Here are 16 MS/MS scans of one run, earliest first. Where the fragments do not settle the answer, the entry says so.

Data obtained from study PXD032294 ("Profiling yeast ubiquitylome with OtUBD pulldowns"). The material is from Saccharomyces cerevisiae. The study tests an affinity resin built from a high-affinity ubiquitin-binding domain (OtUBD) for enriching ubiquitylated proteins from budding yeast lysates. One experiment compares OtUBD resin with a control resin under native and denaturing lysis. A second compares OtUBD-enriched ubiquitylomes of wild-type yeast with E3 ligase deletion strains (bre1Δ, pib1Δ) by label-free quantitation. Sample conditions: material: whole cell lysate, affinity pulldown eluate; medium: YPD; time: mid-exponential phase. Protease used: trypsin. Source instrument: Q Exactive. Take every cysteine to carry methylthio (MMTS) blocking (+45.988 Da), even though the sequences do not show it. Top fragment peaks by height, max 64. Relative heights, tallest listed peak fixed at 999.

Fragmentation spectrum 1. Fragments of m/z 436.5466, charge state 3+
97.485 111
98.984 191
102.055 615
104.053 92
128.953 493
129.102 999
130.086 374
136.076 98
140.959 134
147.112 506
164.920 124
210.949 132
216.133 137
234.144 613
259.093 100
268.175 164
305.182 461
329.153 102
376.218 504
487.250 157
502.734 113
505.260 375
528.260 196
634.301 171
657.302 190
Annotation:
m/z 102.055: imm E
m/z 104.053: imm M
m/z 129.102: y1-H2O
m/z 130.086: y1-NH3
m/z 147.112: y1
m/z 216.133: y2-H2O
m/z 234.144: y2
m/z 259.093: internal EE
m/z 268.175: b2-NH3
m/z 305.182: y3
m/z 329.153: b5-NH3²⁺
m/z 376.218: y4
m/z 487.250: y5-H2O
m/z 505.260: y5
m/z 528.260: b4-NH3
m/z 634.301: y6
m/z 657.302: b5-NH3
Suggested sequence: KRMEEEEAASK
Posterior probability: 99%
Alternative assignments: none
Explained intensity: 80%
Bond coverage: 6 of 10

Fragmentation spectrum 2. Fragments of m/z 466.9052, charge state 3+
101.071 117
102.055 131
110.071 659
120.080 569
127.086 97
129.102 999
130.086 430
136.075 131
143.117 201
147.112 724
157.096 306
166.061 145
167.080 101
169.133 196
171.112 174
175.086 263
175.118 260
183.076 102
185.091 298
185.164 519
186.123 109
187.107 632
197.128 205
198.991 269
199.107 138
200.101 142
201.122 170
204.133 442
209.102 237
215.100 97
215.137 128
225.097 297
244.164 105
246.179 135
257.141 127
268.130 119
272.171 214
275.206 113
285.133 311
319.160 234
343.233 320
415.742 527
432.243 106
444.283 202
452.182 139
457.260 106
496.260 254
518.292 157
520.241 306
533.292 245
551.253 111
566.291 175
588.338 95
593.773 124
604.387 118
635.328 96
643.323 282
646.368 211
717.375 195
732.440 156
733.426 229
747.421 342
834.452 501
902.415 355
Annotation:
m/z 110.071: imm H
m/z 120.080: imm F
m/z 129.102: y1-H2O
m/z 130.086: y1-NH3
m/z 147.112: y1
m/z 185.164: a2
m/z 246.179: y2
m/z 343.233: y3
m/z 444.283: y4
m/z 520.241: y9²⁺
m/z 593.773: y10²⁺
m/z 902.415: y8
Suggested sequence: IVFHNDNDTPVK
Posterior probability: 99%
Alternative assignments: none
Explained intensity: 33%
Bond coverage: 7 of 11

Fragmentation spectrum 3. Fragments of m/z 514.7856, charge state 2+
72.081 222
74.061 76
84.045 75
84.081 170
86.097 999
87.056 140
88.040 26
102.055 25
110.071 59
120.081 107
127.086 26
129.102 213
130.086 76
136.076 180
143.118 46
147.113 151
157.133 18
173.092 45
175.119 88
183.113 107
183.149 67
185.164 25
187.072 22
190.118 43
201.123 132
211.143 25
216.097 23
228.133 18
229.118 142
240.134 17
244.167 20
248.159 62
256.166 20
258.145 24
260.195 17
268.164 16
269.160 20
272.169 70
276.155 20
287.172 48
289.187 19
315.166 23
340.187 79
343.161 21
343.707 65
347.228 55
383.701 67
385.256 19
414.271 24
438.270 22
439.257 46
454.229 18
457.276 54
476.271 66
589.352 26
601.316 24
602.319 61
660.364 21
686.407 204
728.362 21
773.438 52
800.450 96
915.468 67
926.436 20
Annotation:
m/z 72.081: imm V
m/z 74.061: imm T
m/z 84.045: imm E-H2O
m/z 84.081: imm K-NH3
m/z 86.097: imm L/I
m/z 87.056: imm N
m/z 88.040: imm D
m/z 102.055: imm E
m/z 129.102: y1-H2O
m/z 130.086: y1-NH3
m/z 147.113: y1
m/z 183.149: internal PI-CO
m/z 201.123: a2
m/z 211.143: internal PI
m/z 229.118: b2
m/z 248.159: y2
m/z 315.166: a3
m/z 340.187: internal PIE
m/z 343.161: b3
m/z 343.707: y6²⁺
m/z 347.228: y3
m/z 439.257: internal PIEV
m/z 454.229: internal NPIE
m/z 476.271: y4
m/z 589.352: y5
m/z 686.407: y6
m/z 800.450: y7
m/z 915.468: y8
Suggested sequence: LDNPIEVTK
Posterior probability: 99%
Alternative assignments: none
Explained intensity: 69%
Bond coverage: 8 of 8

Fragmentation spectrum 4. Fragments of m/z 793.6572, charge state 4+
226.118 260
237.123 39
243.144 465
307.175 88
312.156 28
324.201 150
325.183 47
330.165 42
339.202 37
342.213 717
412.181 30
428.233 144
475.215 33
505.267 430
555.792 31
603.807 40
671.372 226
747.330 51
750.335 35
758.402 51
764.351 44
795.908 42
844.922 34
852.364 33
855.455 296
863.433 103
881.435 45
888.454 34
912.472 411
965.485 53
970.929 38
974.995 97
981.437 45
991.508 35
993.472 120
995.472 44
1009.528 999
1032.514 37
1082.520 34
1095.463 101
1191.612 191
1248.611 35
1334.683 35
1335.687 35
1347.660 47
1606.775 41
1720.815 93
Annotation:
m/z 226.118: b2-NH3
m/z 243.144: b2
m/z 324.201: b3-H2O
m/z 325.183: b3-NH3
m/z 339.202: internal PQI
m/z 342.213: b3
m/z 412.181: internal PNEA
m/z 428.233: y8²⁺
m/z 505.267: y10²⁺
m/z 555.792: b10²⁺
m/z 603.807: y12-H2O²⁺
m/z 671.372: y6
m/z 758.402: y7
m/z 855.455: y8
m/z 888.454: b17²⁺
m/z 912.472: y9
m/z 965.485: b19-H2O²⁺
m/z 1009.528: y10
m/z 1334.683: b12
m/z 1335.687: b12 M+1
m/z 1347.660: b27-H2O²⁺
Suggested sequence: NKVPQISTNQSHPSAVSTANTPGPSPNEALK
Posterior probability: 90%
Alternative assignments: none
Explained intensity: 75%
Bond coverage: 10 of 30

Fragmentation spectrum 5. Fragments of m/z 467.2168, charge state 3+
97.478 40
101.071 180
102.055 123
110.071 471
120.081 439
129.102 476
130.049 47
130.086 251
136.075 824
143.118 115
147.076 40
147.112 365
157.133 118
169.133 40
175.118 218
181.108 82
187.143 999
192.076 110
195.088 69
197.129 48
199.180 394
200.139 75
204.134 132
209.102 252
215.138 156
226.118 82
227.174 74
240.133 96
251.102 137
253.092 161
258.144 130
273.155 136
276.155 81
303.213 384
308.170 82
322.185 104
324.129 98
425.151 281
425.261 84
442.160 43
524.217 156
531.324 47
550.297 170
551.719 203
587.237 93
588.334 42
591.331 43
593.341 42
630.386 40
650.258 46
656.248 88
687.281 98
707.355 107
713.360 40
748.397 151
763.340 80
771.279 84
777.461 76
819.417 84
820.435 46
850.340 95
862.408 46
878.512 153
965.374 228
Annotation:
m/z 102.055: imm E
m/z 110.071: imm H
m/z 129.102: y1-H2O
m/z 130.086: y1-NH3
m/z 136.075: imm Y
m/z 147.112: y1
m/z 199.180: a2
m/z 227.174: b2
m/z 258.144: y2-H2O
m/z 276.155: y2
m/z 322.185: internal LAH
m/z 324.129: internal AHD
m/z 425.151: y3
m/z 442.160: internal DYY
m/z 524.217: y4
m/z 550.297: b5
m/z 551.719: y8²⁺
m/z 587.237: y9²⁺
m/z 687.281: y5
m/z 713.360: b6
m/z 850.340: y6
m/z 965.374: y7
Suggested sequence: LLAHDYYVCEK
Posterior probability: 99%
Alternative assignments: none
Explained intensity: 47%
Bond coverage: 9 of 10

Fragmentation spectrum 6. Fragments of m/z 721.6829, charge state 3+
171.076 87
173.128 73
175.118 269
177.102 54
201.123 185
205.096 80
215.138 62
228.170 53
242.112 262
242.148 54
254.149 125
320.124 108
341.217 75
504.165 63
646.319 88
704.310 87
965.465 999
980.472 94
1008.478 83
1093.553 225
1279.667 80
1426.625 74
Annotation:
m/z 173.128: internal SL-CO
m/z 175.118: y1
m/z 177.102: a2
m/z 201.123: internal SL
m/z 205.096: b2
m/z 228.170: internal VK
m/z 320.124: b3
m/z 504.165: b5-NH3
m/z 965.465: y8
m/z 1008.478: y18²⁺
m/z 1093.553: y9
m/z 1279.667: y11
Suggested sequence: FGDSNYSLSVKPSYTVQDR
Posterior probability: 90%
Alternative assignments: none
Explained intensity: 69%
Bond coverage: 7 of 18

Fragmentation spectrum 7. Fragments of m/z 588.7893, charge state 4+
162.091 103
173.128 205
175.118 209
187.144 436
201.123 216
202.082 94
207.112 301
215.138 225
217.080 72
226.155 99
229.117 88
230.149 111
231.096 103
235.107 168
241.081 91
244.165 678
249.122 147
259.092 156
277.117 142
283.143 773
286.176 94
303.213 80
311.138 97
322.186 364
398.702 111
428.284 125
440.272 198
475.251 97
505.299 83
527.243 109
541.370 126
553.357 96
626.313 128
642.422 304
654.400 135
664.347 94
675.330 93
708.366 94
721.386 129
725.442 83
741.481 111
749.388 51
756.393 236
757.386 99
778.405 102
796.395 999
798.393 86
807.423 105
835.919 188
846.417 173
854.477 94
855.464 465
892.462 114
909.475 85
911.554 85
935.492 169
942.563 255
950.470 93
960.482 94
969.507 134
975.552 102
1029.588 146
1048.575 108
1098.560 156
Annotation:
m/z 175.118: y1
m/z 283.143: a2
m/z 286.176: internal ATI
m/z 303.213: y2
m/z 311.138: b2
m/z 440.272: y3
m/z 553.357: y4
m/z 654.400: y5
m/z 664.347: y11²⁺
m/z 725.442: y6
m/z 778.405: y13²⁺
m/z 835.919: y14²⁺
m/z 854.477: y7
m/z 892.462: y15²⁺
m/z 969.507: y8
m/z 1098.560: y9
Suggested sequence: YFEEIDDLTKEDEATIHKR
Posterior probability: 99%
Alternative assignments: none
Explained intensity: 23%
Bond coverage: 14 of 18

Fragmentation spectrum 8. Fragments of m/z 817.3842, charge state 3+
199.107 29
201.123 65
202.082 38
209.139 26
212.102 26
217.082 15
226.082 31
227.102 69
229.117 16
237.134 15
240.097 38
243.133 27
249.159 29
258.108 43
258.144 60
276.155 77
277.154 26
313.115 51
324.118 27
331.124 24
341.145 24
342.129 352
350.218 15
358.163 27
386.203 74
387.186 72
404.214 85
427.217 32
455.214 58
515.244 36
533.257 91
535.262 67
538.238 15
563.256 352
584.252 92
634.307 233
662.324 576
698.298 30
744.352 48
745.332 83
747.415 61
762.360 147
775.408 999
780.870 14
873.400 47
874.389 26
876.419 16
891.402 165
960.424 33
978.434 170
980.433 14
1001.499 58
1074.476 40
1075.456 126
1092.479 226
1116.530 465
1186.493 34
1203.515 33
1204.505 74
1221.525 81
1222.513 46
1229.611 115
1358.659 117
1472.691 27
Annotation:
m/z 199.107: internal PE-CO
m/z 201.123: internal DL-CO
m/z 202.082: internal SN
m/z 209.139: internal HV-CO
m/z 217.082: internal SE
m/z 227.102: internal PE
m/z 229.117: internal DL
m/z 237.134: internal HV
m/z 240.097: internal EQ-H2O
m/z 243.133: internal LE
m/z 258.108: internal EQ
m/z 258.144: y2-H2O
m/z 276.155: y2
m/z 313.115: b3
m/z 324.118: internal PED-H2O
m/z 331.124: internal ENS
m/z 342.129: internal PED
m/z 350.218: internal LHV
m/z 358.163: internal EDL
m/z 386.203: y3-H2O
m/z 387.186: y3-NH3
m/z 404.214: y3
m/z 455.214: internal IPED
m/z 515.244: y4-H2O
m/z 533.257: y4
m/z 535.262: a5
m/z 563.256: b5
m/z 584.252: internal PEDLE
m/z 634.307: y5
m/z 662.324: b6
m/z 698.298: internal PEDLEN
m/z 744.352: y6-H2O
m/z 745.332: y6-NH3
m/z 747.415: a7
m/z 762.360: y6
m/z 775.408: b7
m/z 873.400: y7-H2O
m/z 891.402: y7
m/z 960.424: y8-H2O
m/z 978.434: y8
m/z 1001.499: b9
m/z 1074.476: y9-H2O
m/z 1075.456: y9-NH3
m/z 1092.479: y9
m/z 1116.530: b10
m/z 1203.515: y10-H2O
m/z 1221.525: y10
m/z 1229.611: b11
m/z 1358.659: b12
m/z 1472.691: b13
Suggested sequence: (-17.03)-QSNLHVIPEDLENSEQTEQEK
Posterior probability: 99%
Alternative assignments: none
Explained intensity: 93%
Bond coverage: 15 of 20

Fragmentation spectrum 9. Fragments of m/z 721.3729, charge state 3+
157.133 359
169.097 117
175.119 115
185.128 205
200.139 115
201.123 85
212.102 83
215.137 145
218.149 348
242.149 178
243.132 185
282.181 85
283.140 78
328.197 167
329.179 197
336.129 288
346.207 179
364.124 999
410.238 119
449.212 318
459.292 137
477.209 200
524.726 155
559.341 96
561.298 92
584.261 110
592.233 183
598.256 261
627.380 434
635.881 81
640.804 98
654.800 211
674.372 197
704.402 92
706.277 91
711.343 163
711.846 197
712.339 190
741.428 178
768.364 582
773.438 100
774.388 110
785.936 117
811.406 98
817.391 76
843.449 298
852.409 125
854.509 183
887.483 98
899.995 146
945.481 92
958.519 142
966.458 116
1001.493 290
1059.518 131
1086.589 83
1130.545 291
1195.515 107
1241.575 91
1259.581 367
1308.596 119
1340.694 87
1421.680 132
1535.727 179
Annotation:
m/z 157.133: internal AL-CO
m/z 169.097: internal PA
m/z 185.128: internal AL
m/z 200.139: y2-H2O
m/z 201.123: y2-NH3
m/z 212.102: internal NP
m/z 218.149: y2
m/z 242.149: internal LQ
m/z 282.181: internal PAL
m/z 283.140: internal NPA
m/z 328.197: y3-H2O
m/z 329.179: y3-NH3
m/z 336.129: a3
m/z 346.207: y3
m/z 364.124: b3
m/z 410.238: internal PALQ
m/z 449.212: a4
m/z 459.292: y4
m/z 477.209: b4
m/z 524.726: b9²⁺
m/z 592.233: b5
m/z 598.256: b10²⁺
m/z 627.380: y6
m/z 635.881: y11²⁺
m/z 654.800: b11²⁺
m/z 706.277: b6
m/z 711.343: b12²⁺
m/z 711.846: b12²⁺ M+1
m/z 741.428: y7
m/z 768.364: b13²⁺
m/z 785.936: y14²⁺
m/z 843.449: y15²⁺
m/z 852.409: b15²⁺
m/z 854.509: y8
m/z 899.995: y16²⁺
m/z 1195.515: b10
m/z 1308.596: b11
m/z 1421.680: b12
m/z 1535.727: b13
Suggested sequence: (-17.03)-QDHIDNADRFILNPALQAK
Posterior probability: 99%
Alternative assignments: none
Explained intensity: 70%
Bond coverage: 13 of 18
Apparently also in the isolation window: FHLDQAVEEEGSNFSLGER (3+, m/z 722.00): y1 175.119, y5 561.298, b6 712.339, b7 811.406, y9 966.458

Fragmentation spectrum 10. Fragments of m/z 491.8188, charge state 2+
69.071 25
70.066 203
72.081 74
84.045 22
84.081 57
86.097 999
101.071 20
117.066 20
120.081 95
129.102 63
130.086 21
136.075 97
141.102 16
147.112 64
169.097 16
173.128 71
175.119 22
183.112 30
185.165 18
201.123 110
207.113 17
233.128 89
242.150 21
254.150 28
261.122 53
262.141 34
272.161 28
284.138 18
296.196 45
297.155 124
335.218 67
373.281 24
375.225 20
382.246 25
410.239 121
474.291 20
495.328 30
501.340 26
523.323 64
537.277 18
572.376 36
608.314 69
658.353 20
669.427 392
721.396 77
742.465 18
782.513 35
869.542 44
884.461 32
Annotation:
m/z 70.066: imm P
m/z 84.045: imm Q-NH3
m/z 84.081: imm K-NH3
m/z 86.097: imm L/I
m/z 101.071: imm Q
m/z 129.102: y1-H2O
m/z 130.086: y1-NH3
m/z 141.102: internal PA-CO
m/z 147.112: y1
m/z 169.097: internal PA
m/z 173.128: a2
m/z 183.112: b2-H2O
m/z 201.123: b2
m/z 242.150: internal QL
m/z 296.196: b3-H2O
m/z 297.155: internal PAQ
m/z 335.218: y6²⁺
m/z 373.281: y3
m/z 410.239: internal IPAQ
m/z 501.340: y4
m/z 523.323: internal PAQLL
m/z 572.376: y5
m/z 669.427: y6
m/z 782.513: y7
m/z 869.542: y8
Suggested sequence: LSIPAQLLK
Posterior probability: 99%
Alternative assignments: none
Explained intensity: 74%
Bond coverage: 7 of 8

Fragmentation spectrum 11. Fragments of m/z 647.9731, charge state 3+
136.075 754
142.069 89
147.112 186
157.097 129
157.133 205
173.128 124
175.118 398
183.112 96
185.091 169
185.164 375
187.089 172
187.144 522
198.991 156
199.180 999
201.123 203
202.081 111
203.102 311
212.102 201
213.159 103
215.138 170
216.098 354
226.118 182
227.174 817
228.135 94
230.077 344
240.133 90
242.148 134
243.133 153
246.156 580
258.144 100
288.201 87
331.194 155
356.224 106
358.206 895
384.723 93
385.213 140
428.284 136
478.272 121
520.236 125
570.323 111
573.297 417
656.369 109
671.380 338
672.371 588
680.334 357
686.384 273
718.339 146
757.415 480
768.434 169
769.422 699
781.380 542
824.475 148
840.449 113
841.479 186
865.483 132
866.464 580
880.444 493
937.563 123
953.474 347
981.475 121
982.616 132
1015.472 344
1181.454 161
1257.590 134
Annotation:
m/z 147.112: y1
m/z 185.091: b2-H2O
m/z 203.102: b2
m/z 358.206: y3
m/z 573.297: y5
m/z 686.384: y6
m/z 757.415: y7
m/z 840.449: y8-CH4SO
Suggested sequence: TTSSCSIAIQM(+15.99)ALSQPNK
Posterior probability: 90%
Alternative assignments: none
Explained intensity: 16%
Bond coverage: 6 of 17

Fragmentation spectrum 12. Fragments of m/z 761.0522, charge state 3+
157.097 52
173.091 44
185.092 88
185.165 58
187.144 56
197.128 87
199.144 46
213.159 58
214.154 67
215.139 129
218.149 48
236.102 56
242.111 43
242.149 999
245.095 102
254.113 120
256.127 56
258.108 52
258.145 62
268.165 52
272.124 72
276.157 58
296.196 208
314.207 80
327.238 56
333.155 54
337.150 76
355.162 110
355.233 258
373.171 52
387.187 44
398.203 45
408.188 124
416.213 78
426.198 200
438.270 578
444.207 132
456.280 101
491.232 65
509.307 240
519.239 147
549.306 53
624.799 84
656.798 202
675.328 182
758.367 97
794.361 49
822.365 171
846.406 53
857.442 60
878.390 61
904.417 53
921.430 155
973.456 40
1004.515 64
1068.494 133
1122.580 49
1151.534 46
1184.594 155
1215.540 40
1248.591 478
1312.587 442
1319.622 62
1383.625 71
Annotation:
m/z 333.155: b3
m/z 549.306: y5
m/z 758.367: b7-NH3
m/z 904.417: y8-NH3
m/z 921.430: y8
Suggested sequence: FGQILESATVNTVQEDGIMTK
Posterior probability: 60%
Alternative assignments: none

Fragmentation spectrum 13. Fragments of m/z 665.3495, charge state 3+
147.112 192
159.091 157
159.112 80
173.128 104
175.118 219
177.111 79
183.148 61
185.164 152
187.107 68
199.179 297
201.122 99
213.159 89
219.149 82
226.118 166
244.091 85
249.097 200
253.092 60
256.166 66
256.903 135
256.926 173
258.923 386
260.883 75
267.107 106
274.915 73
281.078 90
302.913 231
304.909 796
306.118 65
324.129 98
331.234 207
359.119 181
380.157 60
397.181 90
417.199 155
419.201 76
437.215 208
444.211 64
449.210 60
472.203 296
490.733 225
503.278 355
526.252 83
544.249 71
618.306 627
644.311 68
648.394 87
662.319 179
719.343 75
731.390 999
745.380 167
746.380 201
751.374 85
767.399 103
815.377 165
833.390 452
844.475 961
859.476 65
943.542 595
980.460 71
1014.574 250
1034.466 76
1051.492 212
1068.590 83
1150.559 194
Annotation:
m/z 147.112: y1
m/z 185.164: internal VI-CO
m/z 213.159: internal VI
m/z 226.118: internal PQ
m/z 244.091: internal GDA
m/z 249.097: b2-H2O
m/z 267.107: b2
m/z 306.118: b3-H2O
m/z 324.129: b3
m/z 331.234: y3
m/z 359.119: internal DGDA
m/z 397.181: internal PQGN
m/z 417.199: b8²⁺
m/z 419.201: b4-H2O
m/z 437.215: b4
m/z 490.733: b9²⁺
m/z 503.278: y5
m/z 526.252: b10²⁺
m/z 544.249: internal PQGNF
m/z 618.306: y6
m/z 644.311: b6-H2O
m/z 662.319: b6
m/z 719.343: b7
m/z 731.390: y7
m/z 746.380: b14²⁺
m/z 815.377: b8-H2O
m/z 833.390: b8
m/z 844.475: y8
m/z 943.542: y9
m/z 980.460: b9
m/z 1014.574: y10
m/z 1034.466: b10-NH3
m/z 1051.492: b10
m/z 1150.559: b11
Suggested sequence: EHGLPQGNFAVIIDGDALK
Posterior probability: 99%
Alternative assignments: none
Explained intensity: 64%
Bond coverage: 14 of 18

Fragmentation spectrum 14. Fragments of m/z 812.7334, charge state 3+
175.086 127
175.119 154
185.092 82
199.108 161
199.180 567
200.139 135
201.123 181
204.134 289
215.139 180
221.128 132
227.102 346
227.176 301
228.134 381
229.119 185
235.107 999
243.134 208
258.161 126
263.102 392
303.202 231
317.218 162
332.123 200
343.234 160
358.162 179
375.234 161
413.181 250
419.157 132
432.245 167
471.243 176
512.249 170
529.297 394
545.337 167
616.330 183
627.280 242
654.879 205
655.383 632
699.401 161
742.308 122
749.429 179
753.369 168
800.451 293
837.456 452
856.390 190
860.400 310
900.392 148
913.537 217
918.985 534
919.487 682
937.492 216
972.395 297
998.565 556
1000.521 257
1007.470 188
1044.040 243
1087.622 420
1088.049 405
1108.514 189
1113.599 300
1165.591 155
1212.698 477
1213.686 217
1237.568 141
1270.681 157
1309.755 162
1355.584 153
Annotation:
m/z 175.119: y1
m/z 235.107: a2
m/z 263.102: b2
m/z 332.123: b3-H2O
m/z 375.234: y3
m/z 419.157: b4-H2O
m/z 749.429: y6
m/z 837.456: y14²⁺
m/z 918.985: y15²⁺
m/z 919.487: y15²⁺ M+1
m/z 1000.521: y16²⁺
m/z 1044.040: y17²⁺
m/z 1087.622: y9
Suggested sequence: DFSSYYSVERDPLQNFIISR
Posterior probability: 90%
Alternative assignments: none
Explained intensity: 29%
Bond coverage: 9 of 19

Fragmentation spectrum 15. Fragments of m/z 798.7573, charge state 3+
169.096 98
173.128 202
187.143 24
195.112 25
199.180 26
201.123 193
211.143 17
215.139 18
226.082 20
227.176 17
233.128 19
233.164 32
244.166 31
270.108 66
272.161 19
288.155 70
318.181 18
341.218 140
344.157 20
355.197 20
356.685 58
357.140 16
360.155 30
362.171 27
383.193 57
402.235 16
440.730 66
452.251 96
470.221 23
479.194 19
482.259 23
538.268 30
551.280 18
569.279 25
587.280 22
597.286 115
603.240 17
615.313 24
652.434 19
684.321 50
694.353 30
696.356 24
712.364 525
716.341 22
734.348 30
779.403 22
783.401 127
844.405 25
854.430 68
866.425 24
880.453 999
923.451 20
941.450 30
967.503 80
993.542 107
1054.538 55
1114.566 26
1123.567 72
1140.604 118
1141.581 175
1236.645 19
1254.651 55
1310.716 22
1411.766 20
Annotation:
m/z 169.096: internal PA
m/z 173.128: a2
m/z 201.123: b2
m/z 211.143: internal LP
m/z 270.108: internal PGD
m/z 272.161: internal TGI
m/z 288.155: b3
m/z 318.181: internal GIF
m/z 344.157: internal PYT-H2O
m/z 355.197: internal LSPG
m/z 356.685: y6²⁺
m/z 357.140: internal SPGD
m/z 362.171: internal PYT
m/z 383.193: y7-H2O²⁺
m/z 440.730: y8²⁺
m/z 452.251: y4
m/z 482.259: internal PGDIV
m/z 587.280: internal PAPYTG
m/z 597.286: internal PGDIVD
m/z 615.313: y5
m/z 694.353: y6-H2O
m/z 712.364: y6
m/z 783.401: y7
m/z 866.425: b9-H2O
m/z 880.453: y8
m/z 993.542: y9
m/z 1123.567: b12-H2O
m/z 1140.604: y10
m/z 1141.581: b12
m/z 1236.645: b13-H2O
m/z 1254.651: b13
m/z 1310.716: y12
m/z 1411.766: y13
Suggested sequence: SLSPGDIVDVTGIFLPAPYTGFK
Posterior probability: 99%
Alternative assignments: none
Explained intensity: 78%
Bond coverage: 12 of 22

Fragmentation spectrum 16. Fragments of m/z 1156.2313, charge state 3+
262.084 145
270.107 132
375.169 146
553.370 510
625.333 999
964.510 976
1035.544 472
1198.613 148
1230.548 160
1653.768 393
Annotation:
m/z 262.084: b2
m/z 270.107: internal PGD
m/z 375.169: b3
m/z 625.333: y5
m/z 964.510: y8
m/z 1035.544: y9
m/z 1198.613: y10
Suggested sequence: NM(+15.99)IYGYGPAFVSPGDSVAIIAEYAPEIPYFAK
Posterior probability: 60%
Alternative assignments: none